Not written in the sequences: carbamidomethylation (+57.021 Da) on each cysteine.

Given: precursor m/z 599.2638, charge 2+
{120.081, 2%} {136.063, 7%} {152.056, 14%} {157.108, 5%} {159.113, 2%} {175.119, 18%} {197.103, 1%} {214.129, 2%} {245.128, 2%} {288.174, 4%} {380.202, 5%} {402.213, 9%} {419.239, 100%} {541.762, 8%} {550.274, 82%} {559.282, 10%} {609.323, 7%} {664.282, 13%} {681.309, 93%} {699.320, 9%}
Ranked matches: {"RGPS(+79.97)WDPFR": "99%"}
PTMs: phosphorylation on S4 | Formula: C51H73N16O16P | Monoisotopic mass: 1196.5128 Da | Error: +0.2 ppm | Cleavages seen: 3 of 8 | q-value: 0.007 | Protein: Heat shock protein beta-1 (HSPB1, P04792) | Residues: 12-20 | Protein's organism: Homo sapiens | Precursor neutral mass: 1196.513 Da | Cleavage: one end was not made by the enzyme
Interpreted peaks: y1+ (175.12), y3+ (419.24), b2+ (214.13), y1-H2O+ (157.11), y3-NH3+ (402.21), b2-NH3+ (197.10), b4-H3PO4+ (380.20), b6-H3PO4+ (681.31), p-H3PO4++ (550.27), int(PF) (245.13), imm F (120.08)

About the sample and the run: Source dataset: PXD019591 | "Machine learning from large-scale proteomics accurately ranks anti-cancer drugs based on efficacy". Sample: Homo sapiens. Sample conditions: material: cancer cell line. Proteolysis: trypsin. Instrument | Q Exactive Plus.